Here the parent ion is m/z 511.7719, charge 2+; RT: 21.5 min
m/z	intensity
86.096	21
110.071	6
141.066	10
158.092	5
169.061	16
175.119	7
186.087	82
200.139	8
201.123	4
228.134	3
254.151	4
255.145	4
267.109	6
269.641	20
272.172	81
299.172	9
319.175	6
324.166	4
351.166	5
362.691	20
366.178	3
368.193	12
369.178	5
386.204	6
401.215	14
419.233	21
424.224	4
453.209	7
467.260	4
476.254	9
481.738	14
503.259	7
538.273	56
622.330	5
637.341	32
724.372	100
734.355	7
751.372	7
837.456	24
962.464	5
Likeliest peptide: KAADVHEPR (fairly confident, 95%)
Modifications: none | Formula: C43H71N15O14 | Error: -1.2 ppm | Matched intensity: 45% | Bond coverage: 6 of 8 | Observed mass: 1021.529 Da
Peak assignments:
86.096	21	?
110.071	6	H immonium
141.066	10	?
158.092	5	y1-NH3
169.061	16	?
175.119	7	y1
186.087	82	?
200.139	8	b2
201.123	4	?
228.134	3	?
254.151	4	b3-NH3
255.145	4	y2-NH3
267.109	6	HE internal
269.641	20	y4++
272.172	81	y2
299.172	9	?
319.175	6	y5++
324.166	4	?
351.166	5	?
362.691	20	?
366.178	3	VHE internal
368.193	12	b4-H2O
369.178	5	b4-NH3
386.204	6	b4
401.215	14	y3
419.233	21	?
424.224	4	?
453.209	7	?
467.260	4	b5-H2O
476.254	9	?
481.738	14	?
503.259	7	parent-NH3++
538.273	56	y4
622.330	5	b6
637.341	32	y5
724.372	100	?
734.355	7	?
751.372	7	b7
837.456	24	?
962.464	5	?

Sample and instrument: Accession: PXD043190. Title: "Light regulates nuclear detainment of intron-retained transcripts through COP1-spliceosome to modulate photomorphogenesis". Organism: Arabidopsis thaliana. Conditions of this sample: genotype: DCS3 overexpression (HA tag); treatment: immunoprecipitation bait DCS3 (HA tag). The peptides come from proteins digested with trypsin. Recorded with HCD fragmentation (instrument: Orbitrap Fusion).